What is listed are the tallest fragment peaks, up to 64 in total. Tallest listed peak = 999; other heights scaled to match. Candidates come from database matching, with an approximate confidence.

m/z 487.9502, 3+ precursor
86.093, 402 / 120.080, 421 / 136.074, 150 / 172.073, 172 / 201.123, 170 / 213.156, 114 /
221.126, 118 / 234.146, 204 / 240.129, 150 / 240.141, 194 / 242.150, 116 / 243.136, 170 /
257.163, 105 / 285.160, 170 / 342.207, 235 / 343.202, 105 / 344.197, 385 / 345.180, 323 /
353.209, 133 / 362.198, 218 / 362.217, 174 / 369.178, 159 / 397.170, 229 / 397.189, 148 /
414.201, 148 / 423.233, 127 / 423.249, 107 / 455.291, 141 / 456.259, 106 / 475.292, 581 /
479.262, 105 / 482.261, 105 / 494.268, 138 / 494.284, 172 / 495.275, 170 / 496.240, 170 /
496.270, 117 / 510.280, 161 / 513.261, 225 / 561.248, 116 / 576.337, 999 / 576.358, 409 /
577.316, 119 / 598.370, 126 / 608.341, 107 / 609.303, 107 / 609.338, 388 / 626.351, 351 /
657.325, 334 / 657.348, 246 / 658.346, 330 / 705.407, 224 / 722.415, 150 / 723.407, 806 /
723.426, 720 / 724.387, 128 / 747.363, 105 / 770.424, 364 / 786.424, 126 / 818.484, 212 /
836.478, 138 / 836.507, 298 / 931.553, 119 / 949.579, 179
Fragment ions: y2 at 234.146; y3 at 362.198; y4 at 475.292; y5 at 576.337; y6 at 723.407; y7 at 836.478; y8 at 949.579; b2 at 172.073; b3 at 285.160; b4 at 414.201; b5 at 513.261; b6 at 626.351; y3-H2O at 344.197; y3-NH3 at 345.180; y6-H2O at 705.407; y6-H2O++ at 353.209; y7-H2O at 818.484; y8-H2O at 931.553; b4-NH3 at 397.170; b5-NH3 at 496.240; b6-H2O at 608.341; b6-NH3 at 609.338; b7-NH3 at 722.415; a3 at 257.163; int IQ at 242.150; int LE at 243.136; int LEV at 342.207; int TIQ at 343.202; int LEVL at 455.291; F immonium at 120.080
Best hit: GNLEVLLFTIQSK (confidence 0.99)
Calculated monoisotopic mass: 1460.8239 Da
Explained intensity: 54%
Bond coverage: 10 of 12
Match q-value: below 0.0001
Order taken from the database: G1-N2, S12-K13

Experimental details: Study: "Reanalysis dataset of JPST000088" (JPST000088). organism=Homo sapiens. Proteins were subjected to digestion with trypsin. Measured on TripleTOF 5600.